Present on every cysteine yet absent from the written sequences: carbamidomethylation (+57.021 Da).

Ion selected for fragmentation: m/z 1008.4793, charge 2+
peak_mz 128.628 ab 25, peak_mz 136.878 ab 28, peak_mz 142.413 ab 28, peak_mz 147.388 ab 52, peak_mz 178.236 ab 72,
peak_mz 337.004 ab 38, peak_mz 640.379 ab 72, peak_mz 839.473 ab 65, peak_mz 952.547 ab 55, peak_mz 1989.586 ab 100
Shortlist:
  ATGSESESDEALGAAPAPVTR [60%]
Measured neutral mass: 2014.944 Da
Fragment assignments: y6 = 640.379; y9 = 839.473; y10 = 952.547

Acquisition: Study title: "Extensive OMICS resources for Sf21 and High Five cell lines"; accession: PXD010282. Organisms in this study: Spodoptera frugiperda and Trichoplusia ni. The sample: strain: High Five; material: cells; extract: tryptic peptides, high pH reversed-phase prefractionated; method: MaxQuant Andromeda peak list, HCD FTMS. Digestion of the proteins employed trypsin. Charge deconvolution was applied to those fragments whose charge was readable.